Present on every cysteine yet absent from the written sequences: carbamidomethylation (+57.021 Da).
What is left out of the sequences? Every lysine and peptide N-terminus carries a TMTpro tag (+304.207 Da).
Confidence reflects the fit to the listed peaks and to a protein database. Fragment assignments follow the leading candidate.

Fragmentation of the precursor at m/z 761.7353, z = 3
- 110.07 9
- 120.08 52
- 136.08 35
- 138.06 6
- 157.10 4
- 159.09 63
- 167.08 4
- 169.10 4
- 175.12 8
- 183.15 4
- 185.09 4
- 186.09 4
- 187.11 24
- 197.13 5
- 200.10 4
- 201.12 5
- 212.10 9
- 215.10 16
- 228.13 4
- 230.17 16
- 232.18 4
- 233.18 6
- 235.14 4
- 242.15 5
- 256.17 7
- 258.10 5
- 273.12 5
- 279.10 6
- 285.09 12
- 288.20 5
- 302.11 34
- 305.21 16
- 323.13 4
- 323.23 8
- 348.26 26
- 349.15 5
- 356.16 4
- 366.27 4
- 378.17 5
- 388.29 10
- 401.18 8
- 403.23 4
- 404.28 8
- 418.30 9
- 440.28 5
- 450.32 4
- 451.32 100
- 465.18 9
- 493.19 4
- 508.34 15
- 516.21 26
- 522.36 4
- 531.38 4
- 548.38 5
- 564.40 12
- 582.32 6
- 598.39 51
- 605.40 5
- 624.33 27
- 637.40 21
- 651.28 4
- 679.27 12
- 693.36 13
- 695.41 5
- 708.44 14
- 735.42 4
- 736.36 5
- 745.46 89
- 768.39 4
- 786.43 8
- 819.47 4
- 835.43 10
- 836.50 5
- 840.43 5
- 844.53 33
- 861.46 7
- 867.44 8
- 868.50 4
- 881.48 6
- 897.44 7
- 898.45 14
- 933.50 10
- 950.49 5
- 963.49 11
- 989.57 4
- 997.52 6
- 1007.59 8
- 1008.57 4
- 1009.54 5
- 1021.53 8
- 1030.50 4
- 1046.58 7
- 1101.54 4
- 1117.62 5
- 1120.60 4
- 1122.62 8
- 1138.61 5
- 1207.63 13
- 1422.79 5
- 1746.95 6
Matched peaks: y1 = 175.12, y6 = 736.36, y8 = 950.49, y9 = 1021.53, y10 = 1120.60, y11 = 1207.63, b3 = 624.33, b5 = 835.43, b6 = 963.49, y2-NH3 = 273.12, Imm-F = 120.08, intact tag = 305.21
Best candidate: GFDPNQISVATLLFEGDR [high]
Mods: only the fixed ones | Calculated mass: 2282.1868 Da | Mass error: -1.2 ppm | Bond coverage: 9 of 17 | Taxon: Rattus norvegicus | Precursor neutral mass: 2282.184 Da | Order taken from the database: G1-D3, P4-N5, T11-L12, L13-D17

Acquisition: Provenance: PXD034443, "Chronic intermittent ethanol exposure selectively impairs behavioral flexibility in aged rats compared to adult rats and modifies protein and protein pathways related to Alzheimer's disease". Source species: Rattus norvegicus. Sample conditions: material: hippocampus; time: young adult (8 weeks old at start); tmt mix: ethanol gavage and water gavage rats; fraction: 6. Proteolysis was carried out with trypsin. MS instrument: Q Exactive HF.